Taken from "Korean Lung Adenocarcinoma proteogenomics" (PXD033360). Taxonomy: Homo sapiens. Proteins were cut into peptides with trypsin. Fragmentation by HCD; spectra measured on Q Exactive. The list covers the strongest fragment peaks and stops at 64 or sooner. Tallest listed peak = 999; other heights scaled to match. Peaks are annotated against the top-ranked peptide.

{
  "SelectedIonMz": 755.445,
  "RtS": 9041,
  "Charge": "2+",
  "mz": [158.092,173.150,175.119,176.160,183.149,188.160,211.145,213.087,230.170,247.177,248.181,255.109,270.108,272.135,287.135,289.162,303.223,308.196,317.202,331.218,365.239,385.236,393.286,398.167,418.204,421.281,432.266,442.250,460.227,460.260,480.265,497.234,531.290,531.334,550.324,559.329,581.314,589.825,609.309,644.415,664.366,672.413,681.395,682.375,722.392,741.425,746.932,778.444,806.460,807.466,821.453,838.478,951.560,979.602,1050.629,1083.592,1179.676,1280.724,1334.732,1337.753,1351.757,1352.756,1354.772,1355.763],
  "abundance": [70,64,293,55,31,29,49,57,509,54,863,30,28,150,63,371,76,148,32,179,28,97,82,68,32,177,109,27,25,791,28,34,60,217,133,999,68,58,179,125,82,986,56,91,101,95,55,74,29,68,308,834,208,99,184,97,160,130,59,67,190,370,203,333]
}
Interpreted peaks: [(175.119, "y1 +R"), (289.162, "y2 +N"), (418.204, "y3 +E"), (531.290, "y4 +I"), (741.425, "y6 +PL"), (838.478, "y7 +P"), (951.560, "y8 +I"), (1050.629, "y9 +V"), (1179.676, "y10 +E"), (331.218, "b1 +(tmt)-T"), (460.260, "b2 +E"), (559.329, "b3 +V"), (672.413, "b4 +I"), (979.602, "b7 +PPL"), (158.092, "y1-NH3"), (272.135, "y2-NH3"), (821.453, "y7-NH3"), (442.250, "b2-H2O"), (303.223, "a1"), (432.266, "a2"), (531.334, "a3"), (644.415, "a4"), (746.932, "precursor-NH3^2"), (183.149, "int. IP-CO"), (211.145, "int. IP"), (308.196, "int. IPP"), (421.281, "int. IPPL"), (550.324, "int. PPLIE"), (664.366, "int. PPLIEN"), (230.170, "tag ion")]
What it could be:
- (tmt)-TEVIPPLIENR (secure, 99%)
Modifications: a TMT 6/10/11-plex tag on the N-terminus
Formula: C65[13C]4H117N16[15N]O20
Calculated mass: 1508.8765 Da
Backbone bonds with an ion: 9 of 10
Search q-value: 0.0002
From protein: Apolipoprotein B-100 (APOB, P04114)
Precursor neutral mass: 1508.875 Da
Order not fixed by the main ion series: P6-L7